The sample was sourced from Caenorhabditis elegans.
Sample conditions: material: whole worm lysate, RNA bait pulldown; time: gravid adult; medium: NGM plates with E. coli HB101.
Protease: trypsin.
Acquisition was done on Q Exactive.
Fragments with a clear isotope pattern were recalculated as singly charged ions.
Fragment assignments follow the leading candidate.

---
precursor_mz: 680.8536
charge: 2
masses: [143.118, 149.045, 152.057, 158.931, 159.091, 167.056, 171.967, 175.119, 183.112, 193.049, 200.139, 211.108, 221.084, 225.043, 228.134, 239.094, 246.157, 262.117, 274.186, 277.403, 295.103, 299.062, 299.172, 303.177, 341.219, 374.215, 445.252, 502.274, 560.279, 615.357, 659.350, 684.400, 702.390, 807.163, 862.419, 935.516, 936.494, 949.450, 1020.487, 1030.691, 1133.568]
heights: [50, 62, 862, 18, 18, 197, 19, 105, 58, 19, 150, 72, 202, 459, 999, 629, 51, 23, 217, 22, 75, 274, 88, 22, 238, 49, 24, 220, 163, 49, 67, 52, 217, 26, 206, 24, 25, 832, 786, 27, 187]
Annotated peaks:
175.119 y1
200.139 a2
211.108 b2-NH3
228.134 b2
299.172 internal NIA
303.177 y2
341.219 b3
374.215 y3
445.252 y4
502.274 y5
615.357 y6
702.390 y7
862.419 y8
949.450 y9
1020.487 y10
1133.568 y11
Assignment: INIASC[Carbamidomethyl]SLGAAQR (very strong, 99%)
Theoretical neutral mass: 1359.6929 Da
Mass error: -0.2 ppm
Bond coverage: 11 of 12
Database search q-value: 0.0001
Protein's organism: Caenorhabditis elegans
Residues the ladder does not order: I1-N2